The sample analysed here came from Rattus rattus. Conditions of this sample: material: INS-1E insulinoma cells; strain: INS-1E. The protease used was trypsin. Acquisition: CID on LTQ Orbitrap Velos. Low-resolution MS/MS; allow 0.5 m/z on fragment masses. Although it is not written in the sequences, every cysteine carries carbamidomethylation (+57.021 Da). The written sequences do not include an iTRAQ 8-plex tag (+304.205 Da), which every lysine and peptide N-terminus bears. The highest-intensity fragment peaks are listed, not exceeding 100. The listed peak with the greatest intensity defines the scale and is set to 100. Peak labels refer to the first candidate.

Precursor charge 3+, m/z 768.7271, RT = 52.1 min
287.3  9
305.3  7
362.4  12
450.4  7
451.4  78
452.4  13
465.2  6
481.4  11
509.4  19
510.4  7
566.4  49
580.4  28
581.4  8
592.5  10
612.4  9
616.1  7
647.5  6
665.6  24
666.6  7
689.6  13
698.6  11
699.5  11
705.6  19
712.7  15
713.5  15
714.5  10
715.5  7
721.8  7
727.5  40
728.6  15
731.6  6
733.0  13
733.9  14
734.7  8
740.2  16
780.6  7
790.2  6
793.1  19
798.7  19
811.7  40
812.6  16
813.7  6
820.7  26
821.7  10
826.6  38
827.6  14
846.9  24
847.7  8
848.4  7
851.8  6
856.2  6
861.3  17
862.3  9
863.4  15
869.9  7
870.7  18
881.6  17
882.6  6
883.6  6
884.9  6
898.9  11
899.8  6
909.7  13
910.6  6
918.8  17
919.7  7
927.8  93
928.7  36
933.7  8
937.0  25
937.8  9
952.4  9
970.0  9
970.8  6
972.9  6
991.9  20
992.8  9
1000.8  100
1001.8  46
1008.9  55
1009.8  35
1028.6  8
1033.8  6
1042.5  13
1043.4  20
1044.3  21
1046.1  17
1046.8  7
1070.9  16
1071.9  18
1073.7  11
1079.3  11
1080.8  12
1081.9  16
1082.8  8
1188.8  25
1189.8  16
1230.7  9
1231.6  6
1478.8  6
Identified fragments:
362.4: b1
451.4: y1
452.4: y1 M+1
481.4: a2
509.4: b2
510.4: b2 M+1
566.4: y2
580.4: b3
581.4: b3 M+1
616.1: y8++
647.5: y3-H2O
665.6: y3
666.6: y3 M+1
689.6: y9++
727.5: b4
728.6: b4 M+1
740.2: y10++
780.6: y11-H2O++
811.7: b12-H2O++
820.7: b12++
826.6: b5
827.6: b5 M+1
863.4: y12++
898.9: y13++
909.7: b6-H2O
910.6: b6-H2O M+1
918.8: b14-H2O++
927.8: b14++
1000.8: y6
1001.8: y6 M+1
1230.7: y8
1231.6: y8 M+1
1478.8: y10
Sequence: GFAFVTFDDHDT(-18.01)VDK
Match probability: 0.35
Close rivals: GFAFVTFDD(-18.01)HDTVDK (confidence 0.20); GFAFVTFDDHD(-18.01)TVDK (confidence 0.20); something else (confidence 0.25)
The doubt is over which residue is modified.
Precursor neutral mass: 2303.159 Da